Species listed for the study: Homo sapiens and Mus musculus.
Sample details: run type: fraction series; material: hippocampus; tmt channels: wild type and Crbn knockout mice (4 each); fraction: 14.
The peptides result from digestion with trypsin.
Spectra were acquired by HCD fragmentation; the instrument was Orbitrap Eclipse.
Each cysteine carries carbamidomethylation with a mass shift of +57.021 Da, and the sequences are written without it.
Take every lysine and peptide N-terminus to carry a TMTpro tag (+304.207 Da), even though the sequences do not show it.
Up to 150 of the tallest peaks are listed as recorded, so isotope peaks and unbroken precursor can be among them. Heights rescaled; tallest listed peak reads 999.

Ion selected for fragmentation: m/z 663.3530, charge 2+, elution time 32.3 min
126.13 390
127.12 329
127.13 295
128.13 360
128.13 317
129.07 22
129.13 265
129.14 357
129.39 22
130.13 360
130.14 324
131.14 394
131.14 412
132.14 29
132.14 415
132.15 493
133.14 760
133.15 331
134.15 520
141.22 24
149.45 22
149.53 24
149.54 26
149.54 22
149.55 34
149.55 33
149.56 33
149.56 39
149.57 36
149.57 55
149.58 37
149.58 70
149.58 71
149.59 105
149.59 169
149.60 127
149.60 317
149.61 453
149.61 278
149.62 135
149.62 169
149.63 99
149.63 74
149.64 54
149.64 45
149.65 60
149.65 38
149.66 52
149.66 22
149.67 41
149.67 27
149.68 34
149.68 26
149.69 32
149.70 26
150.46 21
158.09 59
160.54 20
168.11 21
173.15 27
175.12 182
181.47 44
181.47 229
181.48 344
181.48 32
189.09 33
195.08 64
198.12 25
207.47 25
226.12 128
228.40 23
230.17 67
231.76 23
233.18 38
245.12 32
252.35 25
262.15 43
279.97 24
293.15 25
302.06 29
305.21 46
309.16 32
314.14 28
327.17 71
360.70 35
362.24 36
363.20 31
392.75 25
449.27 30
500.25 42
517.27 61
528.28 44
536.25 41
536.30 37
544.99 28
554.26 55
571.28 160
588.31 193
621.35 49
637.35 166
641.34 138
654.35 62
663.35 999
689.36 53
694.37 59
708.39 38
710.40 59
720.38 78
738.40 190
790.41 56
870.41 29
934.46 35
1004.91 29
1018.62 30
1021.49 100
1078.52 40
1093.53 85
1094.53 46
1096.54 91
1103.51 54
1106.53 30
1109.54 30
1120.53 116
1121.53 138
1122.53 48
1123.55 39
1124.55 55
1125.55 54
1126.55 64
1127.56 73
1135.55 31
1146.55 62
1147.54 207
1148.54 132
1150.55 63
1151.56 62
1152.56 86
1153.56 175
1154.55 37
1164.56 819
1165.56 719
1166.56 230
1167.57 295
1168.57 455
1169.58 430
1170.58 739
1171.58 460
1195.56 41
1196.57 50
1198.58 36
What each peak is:
126.13  reporter
127.12  reporter
127.13  reporter
128.13  reporter
128.13  reporter
129.13  reporter
129.14  reporter
130.13  reporter
130.14  reporter
131.14  reporter
131.14  reporter
132.14  reporter
132.14  reporter
132.15  reporter
133.14  reporter
133.15  reporter
134.15  reporter
158.09  y1-17
175.12  y1
245.12  y2-17
262.15  y2
305.21  cleaved tag
362.24  b1
363.20  y3
449.27  b2
536.30  b3
571.28  y5-17
588.31  y5
637.35  b4
654.35  prec-18^2+
663.35  prec^2+
689.36  y6
710.40  a5
720.38  b5-18
738.40  b5
790.41  y7
Possible sequences:
- GSSTTPQTSR | 90%
Elemental formula: C47[13C]7H93N15[15N]2O21 | Mass error: +0.5 ppm | Explained intensity: 44% | Backbone bonds with an ion: 8 of 9 | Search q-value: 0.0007 | Neutral mass: 1324.691 Da | Order not fixed by the main ion series: P6-Q7